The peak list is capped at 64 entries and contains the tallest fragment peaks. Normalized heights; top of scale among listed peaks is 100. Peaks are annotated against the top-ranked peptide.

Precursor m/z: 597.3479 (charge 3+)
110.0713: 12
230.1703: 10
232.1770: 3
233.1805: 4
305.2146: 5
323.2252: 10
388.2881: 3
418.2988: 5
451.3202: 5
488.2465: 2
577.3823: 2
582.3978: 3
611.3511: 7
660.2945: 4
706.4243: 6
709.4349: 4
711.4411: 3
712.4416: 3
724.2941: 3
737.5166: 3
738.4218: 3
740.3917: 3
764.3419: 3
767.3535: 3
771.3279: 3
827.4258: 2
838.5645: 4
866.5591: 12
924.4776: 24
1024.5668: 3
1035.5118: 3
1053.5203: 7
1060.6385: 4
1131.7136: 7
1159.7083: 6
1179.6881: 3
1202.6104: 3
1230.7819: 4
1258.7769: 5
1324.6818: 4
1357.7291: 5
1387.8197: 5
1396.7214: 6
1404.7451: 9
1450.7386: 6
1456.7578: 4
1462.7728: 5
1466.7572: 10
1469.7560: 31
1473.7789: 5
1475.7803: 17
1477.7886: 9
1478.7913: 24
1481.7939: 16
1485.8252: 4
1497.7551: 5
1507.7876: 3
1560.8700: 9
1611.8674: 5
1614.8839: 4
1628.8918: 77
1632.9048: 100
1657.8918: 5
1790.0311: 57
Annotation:
ion	m/z
y1 +K(+304.21)	451.3202
y2 +C(+57.02)	611.3511
y3 +E	740.3917
y4 +S	827.4258
y5 +P	924.4776
y6 +E	1053.5203
b1 +(+304.21)-K(+304.21)	737.5166
b2 +E	866.5591
b5 +PSE	1179.6881
y6-H2O	1035.5118
a2	838.5645
parent	1790.0311
whole tag	305.2146
Best hit: (+304.21)-K(+304.21)EPSEC(+57.02)K(+304.21) (fairly high)
PTMs: a TMTpro tag on the N-terminus, a TMTpro tag on K1, carbamidomethylation on C6 and a TMTpro tag on K7
Calculated mass: 1789.0226 Da
Error: -0.4 ppm
Intensity explained: 22%
Residues whose order the peaks leave open: none

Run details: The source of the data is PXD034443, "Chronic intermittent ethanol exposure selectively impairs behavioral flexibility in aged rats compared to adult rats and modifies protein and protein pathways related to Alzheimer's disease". The sample was prepared from Rattus norvegicus. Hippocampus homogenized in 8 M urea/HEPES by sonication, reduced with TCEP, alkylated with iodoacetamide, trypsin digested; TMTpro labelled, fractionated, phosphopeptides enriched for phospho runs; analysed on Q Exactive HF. Experimental condition: material: hippocampus; time: young adult (8 weeks old at start); tmt mix: ethanol gavage and water gavage rats; fraction: 5. Digestion: trypsin. Instrument of acquisition: Q Exactive HF.